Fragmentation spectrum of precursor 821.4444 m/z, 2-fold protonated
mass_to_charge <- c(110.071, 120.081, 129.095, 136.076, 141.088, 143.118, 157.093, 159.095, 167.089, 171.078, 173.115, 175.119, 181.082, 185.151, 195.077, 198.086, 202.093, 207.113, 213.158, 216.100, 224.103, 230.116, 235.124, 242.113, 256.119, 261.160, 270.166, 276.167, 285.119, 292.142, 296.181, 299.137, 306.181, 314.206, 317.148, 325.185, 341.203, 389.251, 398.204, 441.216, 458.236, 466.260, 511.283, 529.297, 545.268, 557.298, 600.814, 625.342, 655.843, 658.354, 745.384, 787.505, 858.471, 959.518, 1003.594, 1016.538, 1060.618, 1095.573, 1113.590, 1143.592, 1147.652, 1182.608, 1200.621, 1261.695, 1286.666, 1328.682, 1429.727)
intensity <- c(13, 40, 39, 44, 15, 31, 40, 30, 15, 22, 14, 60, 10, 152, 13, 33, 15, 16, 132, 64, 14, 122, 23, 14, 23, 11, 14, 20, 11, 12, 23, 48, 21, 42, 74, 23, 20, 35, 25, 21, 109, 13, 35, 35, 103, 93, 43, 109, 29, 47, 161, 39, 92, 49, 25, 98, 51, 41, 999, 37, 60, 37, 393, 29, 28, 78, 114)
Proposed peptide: VLTQSPGTLSLSPGER (confidence 0.99)
Elemental formula: C70H120N20O25; Precursor mass error: +0.5 ppm; Intensity explained: 73%; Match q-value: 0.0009; Protein: Immunoglobulin kappa variable 3-20 (IGKV3-20, P01619); Protein positions: 23-38; Organism: Homo sapiens; Neutral mass: 1640.874 Da; Termini: one end was not made by the enzyme; Residues the ladder does not order: V1-L2, P13-E15
Fragment ions: y11+ = 1113.59, y12+ = 1200.62, y7+ = 745.38, b2+ = 213.16, internal-TQ = 230.12, y14+ = 1429.73, y4+ = 458.24, y5+ = 545.27, y10+ = 1016.54, y11++ = 557.30, y8+ = 858.47, y13+ = 1328.68, internal-TQS = 317.15, internal-QS = 216.10, y1+ = 175.12, y9+ = 959.52, internal-TQS-H2O = 299.14, y6+ = 658.35, y12++ = 600.81, b3+ = 314.21, y11-H2O+ = 1095.57, y12-H2O+ = 1182.61, b5+ = 529.30, b5-H2O+ = 511.28, internal-QS-H2O = 198.09, y13-H2O++ = 655.84, internal-SPG = 242.11, internal-SPG-H2O = 224.10

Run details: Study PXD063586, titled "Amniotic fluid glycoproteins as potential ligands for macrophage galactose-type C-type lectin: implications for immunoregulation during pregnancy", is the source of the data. The material is from Homo sapiens. The sample: material: amniotic fluid. The digesting enzyme was trypsin. The mass spectrometer used for acquisition was Orbitrap Exploris 480.